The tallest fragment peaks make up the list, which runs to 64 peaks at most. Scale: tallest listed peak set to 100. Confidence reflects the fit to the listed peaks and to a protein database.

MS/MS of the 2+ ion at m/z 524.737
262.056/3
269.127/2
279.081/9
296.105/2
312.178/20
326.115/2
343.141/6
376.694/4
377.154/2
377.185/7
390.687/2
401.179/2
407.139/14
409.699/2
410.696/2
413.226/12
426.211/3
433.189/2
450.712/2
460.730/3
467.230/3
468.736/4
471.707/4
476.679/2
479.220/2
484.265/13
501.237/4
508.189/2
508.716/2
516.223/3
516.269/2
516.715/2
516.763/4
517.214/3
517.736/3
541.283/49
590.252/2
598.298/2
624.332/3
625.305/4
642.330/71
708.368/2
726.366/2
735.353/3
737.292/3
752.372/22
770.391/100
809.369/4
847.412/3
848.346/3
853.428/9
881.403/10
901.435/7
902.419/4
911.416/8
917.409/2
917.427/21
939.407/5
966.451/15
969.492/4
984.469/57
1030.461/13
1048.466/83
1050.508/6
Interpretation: MM(ox)QTGATHR, 0.60; M(ox)MQTGATHR, 0.35
Protein match: Elongation factor 4 (lepA, B8H2Z7)
Protein positions: 230-238
Protein's organism: Caulobacter vibrioides
Measured neutral mass: 1047.459 Da
Ions assigned, assuming the first:
- 279.081: b2
- 312.178: y2
- 343.141: b3-CH4SO
- 376.694: y7-H2O²⁺
- 377.185: y7-NH3²⁺
- 407.139: b3
- 413.226: y3
- 484.265: y4
- 508.189: b4
- 516.223: prec-NH3²⁺
- 541.283: y5
- 625.305: y6-NH3
- 642.330: y6
- 737.292: b7
- 752.372: y7-H2O
- 770.391: y7
- 853.428: y8-CH4SO
- 917.427: y8
- 1048.466: prec

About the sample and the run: organism=Caulobacter vibrioides NA1000. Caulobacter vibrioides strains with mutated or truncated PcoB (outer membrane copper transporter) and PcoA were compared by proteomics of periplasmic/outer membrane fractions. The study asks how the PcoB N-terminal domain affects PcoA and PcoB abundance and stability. Recorded for this sample: strain: NA1000; medium: PYE. The protease here was trypsin. Instrument = timsTOF Pro.